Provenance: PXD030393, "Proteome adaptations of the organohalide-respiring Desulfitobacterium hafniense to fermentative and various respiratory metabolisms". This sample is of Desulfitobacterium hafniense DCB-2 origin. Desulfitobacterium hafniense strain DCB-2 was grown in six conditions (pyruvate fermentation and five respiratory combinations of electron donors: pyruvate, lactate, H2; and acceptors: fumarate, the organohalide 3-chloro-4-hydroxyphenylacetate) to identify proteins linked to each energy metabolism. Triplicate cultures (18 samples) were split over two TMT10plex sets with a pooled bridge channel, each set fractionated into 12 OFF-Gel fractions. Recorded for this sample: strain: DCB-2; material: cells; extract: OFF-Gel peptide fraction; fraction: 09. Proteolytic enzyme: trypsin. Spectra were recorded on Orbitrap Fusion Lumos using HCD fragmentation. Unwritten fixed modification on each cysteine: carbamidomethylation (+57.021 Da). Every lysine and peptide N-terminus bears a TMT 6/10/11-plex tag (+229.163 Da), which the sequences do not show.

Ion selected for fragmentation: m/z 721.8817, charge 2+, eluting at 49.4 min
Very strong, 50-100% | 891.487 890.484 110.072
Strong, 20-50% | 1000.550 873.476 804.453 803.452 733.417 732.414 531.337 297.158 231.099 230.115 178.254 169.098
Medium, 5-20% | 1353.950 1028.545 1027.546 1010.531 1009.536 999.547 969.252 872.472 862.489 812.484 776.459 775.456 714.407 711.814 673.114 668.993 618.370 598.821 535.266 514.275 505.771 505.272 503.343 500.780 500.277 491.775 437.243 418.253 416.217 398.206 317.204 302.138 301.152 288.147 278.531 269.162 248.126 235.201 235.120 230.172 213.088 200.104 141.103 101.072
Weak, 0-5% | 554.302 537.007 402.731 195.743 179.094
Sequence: STISNASHPAQT - 0.99
Molecular formula: C57[13C]4H100N17[15N]O22
Theoretical neutral mass: 1441.7364 Da
Precursor mass error: +8.6 ppm
Share of listed intensity explained: 57%
Bond coverage: 9 of 11
Source protein: Aminotransferase class I and II (Dhaf_2948, B8FYP8)
Organism: Desulfitobacterium hafniense
Precursor neutral mass: 1441.749 Da
Specificity: one end was not made by the enzyme
Fragment matches:
110.072: imm(H)
890.484: b7
803.452: b6
297.158: int(PAQ)
732.414: b5
230.115: y2-H2O
231.099: y2-NH3
531.337: b3
169.098: int(PA)
862.489: a7
416.217: y4
618.370: b4
418.253: b2
872.472: b7-H2O
248.126: y2
235.120: int(HP)
200.104: int(AQ)
317.204: b1
141.103: int(PA-CO)
230.172: tag ion
505.771: b8-H2O++ iso1
999.547: a8
514.275: b8++
505.272: b8-H2O++
775.456: a6
503.343: a3
101.072: imm(Q)
398.206: y4-H2O
714.407: b5-H2O
1027.546: b8
301.152: y3-H2O
535.266: y5-H2O
1009.536: b8-H2O
302.138: y3-NH3